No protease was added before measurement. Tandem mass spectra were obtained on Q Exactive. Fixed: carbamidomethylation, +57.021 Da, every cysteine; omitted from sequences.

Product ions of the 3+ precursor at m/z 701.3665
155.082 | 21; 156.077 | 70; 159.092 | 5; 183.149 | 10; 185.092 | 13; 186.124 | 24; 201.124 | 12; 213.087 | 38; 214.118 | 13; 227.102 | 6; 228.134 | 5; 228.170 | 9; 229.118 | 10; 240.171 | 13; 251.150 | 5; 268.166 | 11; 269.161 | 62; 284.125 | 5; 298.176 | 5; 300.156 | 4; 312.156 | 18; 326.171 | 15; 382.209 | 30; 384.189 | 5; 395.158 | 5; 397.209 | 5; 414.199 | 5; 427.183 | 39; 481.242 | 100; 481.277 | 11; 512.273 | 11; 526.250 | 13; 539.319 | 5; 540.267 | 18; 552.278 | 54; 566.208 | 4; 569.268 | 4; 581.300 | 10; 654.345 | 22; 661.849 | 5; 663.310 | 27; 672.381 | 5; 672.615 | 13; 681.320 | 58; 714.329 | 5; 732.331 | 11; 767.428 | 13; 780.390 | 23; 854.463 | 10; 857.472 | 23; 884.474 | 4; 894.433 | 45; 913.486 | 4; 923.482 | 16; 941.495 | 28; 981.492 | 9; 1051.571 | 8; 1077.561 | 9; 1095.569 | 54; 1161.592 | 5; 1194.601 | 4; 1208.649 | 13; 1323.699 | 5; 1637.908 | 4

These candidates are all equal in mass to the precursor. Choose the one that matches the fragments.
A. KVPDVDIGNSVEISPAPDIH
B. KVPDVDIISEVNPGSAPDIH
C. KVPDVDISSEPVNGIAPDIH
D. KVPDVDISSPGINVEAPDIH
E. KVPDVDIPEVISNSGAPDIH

Option D: KVPDVDISSPGINVEAPDIH. The counts of b and y ions that match are 10 for A, 9 for B, 13 for C, 19 for D and 9 for E.

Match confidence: secure
Annotation: int. PG (155.082), y1 (156.077), int. SP (185.092), int. NV-CO (186.124), int. IS (201.124), int. PD (213.087), int. NV (214.118), int. IN (228.134), b2 (228.170), int. DI (229.118), y2-H2O (251.150), int. PGI (268.166), y2 (269.161), int. APD (284.125), int. VEA (300.156), int. VPD (312.156), int. PDI (326.171), int. PGIN (382.209), y3 (384.189), int. VEAP (397.209), int. NVEA (414.199), int. PDVD (427.183), y4 (481.242), int. PGINV (481.277), b5 (539.319), int. PDVDI (540.267), y5 (552.278), y11 2+ (581.300), b6 (654.345), b13 2+ (661.849), y6-H2O (663.310), y6 (681.320), b7 (767.428), y7 (780.390), b8 (854.463), y8 (894.433), b9-H2O (923.482), b9 (941.495), b11-H2O (1077.561), b11 (1095.569), y11 (1161.592), b12 (1208.649)